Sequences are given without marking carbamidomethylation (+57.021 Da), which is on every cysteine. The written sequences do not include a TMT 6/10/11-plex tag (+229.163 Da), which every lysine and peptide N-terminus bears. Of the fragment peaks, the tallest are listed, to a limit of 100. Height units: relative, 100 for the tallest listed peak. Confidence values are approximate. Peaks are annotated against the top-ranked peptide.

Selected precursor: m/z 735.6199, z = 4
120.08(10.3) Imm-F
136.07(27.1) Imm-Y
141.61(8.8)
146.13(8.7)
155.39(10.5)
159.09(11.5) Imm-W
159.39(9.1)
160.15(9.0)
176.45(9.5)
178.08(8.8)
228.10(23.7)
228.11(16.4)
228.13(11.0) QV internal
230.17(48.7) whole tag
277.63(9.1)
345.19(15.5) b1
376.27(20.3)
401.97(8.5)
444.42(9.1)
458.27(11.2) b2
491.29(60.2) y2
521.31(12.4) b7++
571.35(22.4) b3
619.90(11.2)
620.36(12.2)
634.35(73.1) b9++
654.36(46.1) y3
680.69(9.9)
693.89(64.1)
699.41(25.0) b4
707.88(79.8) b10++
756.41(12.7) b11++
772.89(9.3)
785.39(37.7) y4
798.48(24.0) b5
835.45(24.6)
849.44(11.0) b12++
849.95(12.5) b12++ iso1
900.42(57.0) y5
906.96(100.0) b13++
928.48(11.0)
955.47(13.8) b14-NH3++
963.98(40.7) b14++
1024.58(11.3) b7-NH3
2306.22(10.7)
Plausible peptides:
1. DLLQVSRPEFPWDNIDMYKD - 99%
Precursor error: -14.8 ppm; Matched intensity: 72%; From protein: Proenkephalin-A (Penk, P22005); Neutral mass: 2938.450 Da; Order taken from the database: S6-R7, P8-E9, K19-D20

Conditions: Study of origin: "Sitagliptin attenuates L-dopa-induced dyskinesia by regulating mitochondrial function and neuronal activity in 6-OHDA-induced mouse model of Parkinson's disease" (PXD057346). Species sampled: Mus musculus. Sample conditions: run type: fraction series; material: striatum; mixed conditions: vehicle + L-dopa and sitagliptin + L-dopa; fraction: fraction 07. Proteolysis: trypsin. Fragmentation was carried out by HCD, with Orbitrap Exploris 240 as the instrument.